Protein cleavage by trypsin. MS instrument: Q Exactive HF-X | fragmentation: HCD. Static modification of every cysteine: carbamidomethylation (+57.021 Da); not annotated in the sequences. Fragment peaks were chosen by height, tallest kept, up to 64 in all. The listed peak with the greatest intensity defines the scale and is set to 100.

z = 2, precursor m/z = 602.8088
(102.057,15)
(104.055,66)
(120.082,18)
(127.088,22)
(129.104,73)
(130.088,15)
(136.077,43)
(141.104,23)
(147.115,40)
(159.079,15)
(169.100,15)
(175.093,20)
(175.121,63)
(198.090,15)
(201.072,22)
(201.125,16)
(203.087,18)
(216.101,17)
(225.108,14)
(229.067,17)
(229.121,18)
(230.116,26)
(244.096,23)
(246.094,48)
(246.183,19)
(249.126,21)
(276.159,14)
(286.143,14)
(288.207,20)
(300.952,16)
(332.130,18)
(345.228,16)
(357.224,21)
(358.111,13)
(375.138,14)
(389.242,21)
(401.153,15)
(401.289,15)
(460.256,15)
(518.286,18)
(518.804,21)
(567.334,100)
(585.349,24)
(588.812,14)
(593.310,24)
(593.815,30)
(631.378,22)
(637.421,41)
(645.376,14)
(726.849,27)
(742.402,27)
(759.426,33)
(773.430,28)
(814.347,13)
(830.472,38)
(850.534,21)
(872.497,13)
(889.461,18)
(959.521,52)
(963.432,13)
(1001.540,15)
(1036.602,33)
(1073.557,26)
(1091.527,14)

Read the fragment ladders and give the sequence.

The neutral mass of the precursor (m/z 602.8088, 2+) is 1203.603 Da.

y ladder, starting at 19.018 for water plus a proton, read from the C-terminus:
y1 147.115: +128.097 = K
y2 276.159: +129.044 = E
y3 389.242: +113.083 = L/I
y4 518.286: +129.044 = E
y5 631.378: +113.092 = L/I
y6 759.426: +128.048 = Q
y7 830.472: +71.046 = A
y8 959.521: +129.049 = E
y9 1073.557: +114.036 = N
From the final y ion to the whole peptide (MH+): 131.05 = M

b ladder, starting at 1.007 for a proton, read from the N-terminus:
b2 246.094: +245.087 = perhaps M + N (order unknown)
b3 375.138: +129.044 = E

We match the spectrum to MNEAQLEIEK, calculated mass 1203.581 Da. Telling L from I takes more than these masses.

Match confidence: 99%
Annotation: y1 147.115 | y2 276.159 | y3 389.242 | y4 518.286 | y5 631.378 | y6 759.426 | y7 830.472 | y8 959.521 | y9 1073.557 | b2 246.094 | b3 375.138 | y1-H2O 129.104 | y1-NH3 130.088 | y6-NH3 742.402 | b2-NH3 229.067 | b3-NH3 358.111 | immonium E 102.057 | immonium M 104.055